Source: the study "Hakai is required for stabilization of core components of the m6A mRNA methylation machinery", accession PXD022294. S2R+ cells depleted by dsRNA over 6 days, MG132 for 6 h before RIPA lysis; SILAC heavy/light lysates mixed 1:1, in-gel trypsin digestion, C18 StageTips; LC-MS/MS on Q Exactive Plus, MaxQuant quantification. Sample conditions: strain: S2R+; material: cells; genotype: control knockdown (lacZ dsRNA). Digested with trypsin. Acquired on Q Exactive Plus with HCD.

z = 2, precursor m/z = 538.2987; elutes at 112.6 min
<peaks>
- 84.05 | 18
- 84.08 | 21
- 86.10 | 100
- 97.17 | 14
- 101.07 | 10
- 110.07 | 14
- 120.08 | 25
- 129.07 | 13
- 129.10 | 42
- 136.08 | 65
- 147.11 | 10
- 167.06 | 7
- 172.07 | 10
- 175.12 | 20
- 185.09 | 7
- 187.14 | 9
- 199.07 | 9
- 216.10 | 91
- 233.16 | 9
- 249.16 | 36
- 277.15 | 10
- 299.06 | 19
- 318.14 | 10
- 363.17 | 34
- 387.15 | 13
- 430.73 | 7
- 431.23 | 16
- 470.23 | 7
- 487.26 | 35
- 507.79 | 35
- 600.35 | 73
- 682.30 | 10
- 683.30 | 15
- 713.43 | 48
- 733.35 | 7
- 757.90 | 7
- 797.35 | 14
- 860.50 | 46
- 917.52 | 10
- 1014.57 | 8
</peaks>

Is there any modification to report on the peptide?
No, there is none to report.

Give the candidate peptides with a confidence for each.
TNFLINTPR
ID confidence: 99%

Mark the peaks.
L/I immonium (86.10); b2 (216.10); y5 (600.35); y6 (713.43); y7 (860.50); y4 (487.26); b3 (363.17); F immonium (120.08); y1 (175.12); b2-NH3 (199.07); y4-NH3 (470.23)

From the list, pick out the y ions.
y1, y4, y5, y6 and y7.

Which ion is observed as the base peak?
The ion at m/z 86.10 is L/I immonium, corresponding to the immonium ion of leucine or isoleucine.

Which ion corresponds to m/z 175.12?
The peak at m/z 175.12 belongs to y1, i.e. the last residue (R), charge 1+.

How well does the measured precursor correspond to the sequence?
The deviation from the calculated m/z of 538.2984 is +0.6 ppm.